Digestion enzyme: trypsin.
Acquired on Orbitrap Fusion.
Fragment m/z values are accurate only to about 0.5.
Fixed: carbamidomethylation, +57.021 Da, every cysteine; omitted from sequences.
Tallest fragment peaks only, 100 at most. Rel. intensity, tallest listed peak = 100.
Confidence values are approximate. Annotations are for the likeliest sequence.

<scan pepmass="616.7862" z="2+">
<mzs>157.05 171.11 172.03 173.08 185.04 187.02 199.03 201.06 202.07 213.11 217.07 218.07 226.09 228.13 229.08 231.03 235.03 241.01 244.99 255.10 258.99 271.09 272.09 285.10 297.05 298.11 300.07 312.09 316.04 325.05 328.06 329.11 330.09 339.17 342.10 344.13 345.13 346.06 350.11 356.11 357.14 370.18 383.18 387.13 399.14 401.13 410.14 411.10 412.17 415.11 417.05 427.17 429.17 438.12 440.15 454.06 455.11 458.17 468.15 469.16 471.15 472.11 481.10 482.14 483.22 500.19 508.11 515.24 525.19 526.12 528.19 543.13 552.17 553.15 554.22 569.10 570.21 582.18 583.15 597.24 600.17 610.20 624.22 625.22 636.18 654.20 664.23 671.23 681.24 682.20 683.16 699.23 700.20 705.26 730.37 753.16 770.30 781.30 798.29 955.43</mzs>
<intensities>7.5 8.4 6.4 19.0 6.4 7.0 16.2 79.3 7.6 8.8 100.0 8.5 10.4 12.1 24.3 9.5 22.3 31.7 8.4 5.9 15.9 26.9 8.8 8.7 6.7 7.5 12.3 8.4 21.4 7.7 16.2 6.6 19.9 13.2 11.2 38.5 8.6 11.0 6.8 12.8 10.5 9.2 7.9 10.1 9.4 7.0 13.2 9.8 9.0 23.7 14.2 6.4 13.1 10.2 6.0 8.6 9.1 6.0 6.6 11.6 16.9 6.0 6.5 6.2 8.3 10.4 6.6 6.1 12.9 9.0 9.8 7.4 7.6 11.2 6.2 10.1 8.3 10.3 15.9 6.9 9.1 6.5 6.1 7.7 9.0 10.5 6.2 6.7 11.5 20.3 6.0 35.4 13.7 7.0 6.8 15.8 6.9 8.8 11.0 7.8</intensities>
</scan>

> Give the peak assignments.
235.03: y2
705.26: y7
229.08: b2
344.13: b3
415.11: b4
528.19: b5
699.23: b7
798.29: b8
217.07: y2-H2O
346.06: y3-H2O
624.22: b6-H2O
625.22: b6-NH3
681.24: b7-H2O
682.20: b7-NH3
781.30: b8-NH3
201.06: a2
316.04: a3
387.13: a4
500.19: a5
683.16: b7-NH3 13C
700.20: b7 13C

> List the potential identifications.
VEDALNGVAEES (prob. 0.99)